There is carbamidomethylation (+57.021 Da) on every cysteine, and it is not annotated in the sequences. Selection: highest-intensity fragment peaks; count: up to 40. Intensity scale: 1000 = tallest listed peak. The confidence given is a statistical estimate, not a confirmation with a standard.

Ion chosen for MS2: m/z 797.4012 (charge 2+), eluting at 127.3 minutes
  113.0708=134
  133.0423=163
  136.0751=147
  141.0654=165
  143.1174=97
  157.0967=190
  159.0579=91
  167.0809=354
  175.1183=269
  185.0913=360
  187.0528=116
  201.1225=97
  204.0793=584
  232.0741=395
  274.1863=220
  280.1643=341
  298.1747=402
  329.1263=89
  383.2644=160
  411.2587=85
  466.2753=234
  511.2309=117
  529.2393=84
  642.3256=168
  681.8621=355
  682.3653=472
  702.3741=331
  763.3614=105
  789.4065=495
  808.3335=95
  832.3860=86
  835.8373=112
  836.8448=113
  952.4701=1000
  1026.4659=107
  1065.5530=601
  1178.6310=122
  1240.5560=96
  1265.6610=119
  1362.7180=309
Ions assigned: a1 at 133.0423, imm. Y at 136.0751, PS-28 internal at 157.0967, PS-18 internal at 167.0809, y1 at 175.1183, PS internal at 185.0913, SL internal at 201.1225, a2 at 204.0793, b2 at 232.0741, y2 at 274.1863, PSL-18 internal at 280.1643, PSL internal at 298.1747, b3 at 329.1263, PSLI internal at 411.2587, b5-18 at 511.2309, b5 at 529.2393, b6 at 642.3256, y12(2+) at 681.8621, y12(2+) 13C at 682.3653, y6 at 702.3741, y7 at 789.4065, y8 at 952.4701, y9 at 1065.5530, y10 at 1178.6310, y11 at 1265.6610, y12 at 1362.7180
Peptide matches: {"CAPSLIYSPTTEVR": "near certain"}
Formula: C69H112N18O23S; Calculated monoisotopic mass: 1592.7868 Da; Mass error: +0.6 ppm; Intensity explained: 82%; Bond coverage: 9 of 13; Protein's organism: Brugia malayi; Stretches of unproven order: C1-A2, P9-E12

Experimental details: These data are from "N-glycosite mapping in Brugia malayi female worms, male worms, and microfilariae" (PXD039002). The material is from Brugia malayi. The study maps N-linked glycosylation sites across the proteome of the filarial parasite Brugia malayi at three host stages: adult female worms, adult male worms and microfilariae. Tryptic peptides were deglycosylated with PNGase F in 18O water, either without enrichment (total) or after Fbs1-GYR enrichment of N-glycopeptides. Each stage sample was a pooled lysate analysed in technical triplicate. The digest was prepared with trypsin. MS/MS acquired on Q Exactive.